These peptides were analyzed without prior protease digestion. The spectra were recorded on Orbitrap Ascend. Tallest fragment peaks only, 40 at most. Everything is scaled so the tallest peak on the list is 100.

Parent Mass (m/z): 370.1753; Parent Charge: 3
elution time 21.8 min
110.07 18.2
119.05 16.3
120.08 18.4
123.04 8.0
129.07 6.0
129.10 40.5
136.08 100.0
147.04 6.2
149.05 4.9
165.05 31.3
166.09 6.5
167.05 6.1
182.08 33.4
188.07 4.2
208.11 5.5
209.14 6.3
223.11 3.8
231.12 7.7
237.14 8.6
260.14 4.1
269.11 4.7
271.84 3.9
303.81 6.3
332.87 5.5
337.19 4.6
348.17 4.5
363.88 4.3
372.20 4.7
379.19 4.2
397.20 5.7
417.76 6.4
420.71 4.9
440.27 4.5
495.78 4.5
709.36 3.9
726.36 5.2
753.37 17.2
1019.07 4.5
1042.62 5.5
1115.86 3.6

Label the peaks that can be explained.
110.07 (Imm-H); 136.08 (Imm-Y); 182.08 (y1); 209.14 (internal-HV-CO); 237.14 (internal-HV); 260.14 (b2); 269.11 (y2); 379.19 (b3-H2O); 397.20 (b3); 420.71 (b7++); 726.36 (b6)

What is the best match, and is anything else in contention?
#1 MKHVETNSY: 99%

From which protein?
Villin-1 (VIL1, P09327), residues 126 to 134.

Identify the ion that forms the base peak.
Assignment for m/z 136.08: Imm-Y, i.e. the immonium ion of tyrosine.

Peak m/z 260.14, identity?
m/z 260.14 is assigned as b2, that is, the first 2 residues (MK), charge 1+.

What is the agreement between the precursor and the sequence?
The m/z should be 370.1746 in theory, so the error is +2.0 ppm.